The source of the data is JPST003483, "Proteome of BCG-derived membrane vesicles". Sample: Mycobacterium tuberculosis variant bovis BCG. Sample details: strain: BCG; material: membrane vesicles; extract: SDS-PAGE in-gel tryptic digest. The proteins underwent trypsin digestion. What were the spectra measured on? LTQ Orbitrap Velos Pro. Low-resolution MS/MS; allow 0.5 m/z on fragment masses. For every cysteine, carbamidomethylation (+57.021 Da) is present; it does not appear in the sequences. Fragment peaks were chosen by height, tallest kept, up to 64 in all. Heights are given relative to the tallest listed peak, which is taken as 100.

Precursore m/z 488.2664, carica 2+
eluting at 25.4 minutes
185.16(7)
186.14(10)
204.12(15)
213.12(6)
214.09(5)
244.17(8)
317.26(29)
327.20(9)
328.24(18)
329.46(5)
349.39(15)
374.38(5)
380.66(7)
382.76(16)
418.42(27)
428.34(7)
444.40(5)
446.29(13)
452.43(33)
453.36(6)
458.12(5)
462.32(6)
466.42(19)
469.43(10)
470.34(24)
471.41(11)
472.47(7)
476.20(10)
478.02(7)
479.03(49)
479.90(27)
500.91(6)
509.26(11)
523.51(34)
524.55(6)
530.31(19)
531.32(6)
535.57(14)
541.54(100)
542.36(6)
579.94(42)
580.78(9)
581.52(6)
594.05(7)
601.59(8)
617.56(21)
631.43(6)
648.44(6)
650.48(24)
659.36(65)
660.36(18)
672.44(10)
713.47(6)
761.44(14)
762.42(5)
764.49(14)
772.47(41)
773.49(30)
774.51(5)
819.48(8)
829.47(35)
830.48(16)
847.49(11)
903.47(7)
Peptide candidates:
* RFPEELGK (confidence 99%)
PTMs: none
Theoretical neutral mass: 974.5185 Da
Precursor error: -0.3 ppm
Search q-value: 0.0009
Taxon: Mycobacterium tuberculosis
Residues whose order the peaks leave open: P3-E4
Ions assigned: [(186.14, "y2-H2O"), (204.12, "y2"), (317.26, "y3"), (428.34, "y4-H2O"), (446.29, "y4"), (479.03, "p-H2O²⁺"), (530.31, "b4"), (531.32, "b4 iso1"), (631.43, "a5"), (659.36, "b5"), (660.36, "b5 iso1"), (672.44, "y6"), (772.47, "b6"), (819.48, "y7"), (829.47, "b7"), (830.48, "b7 iso1")]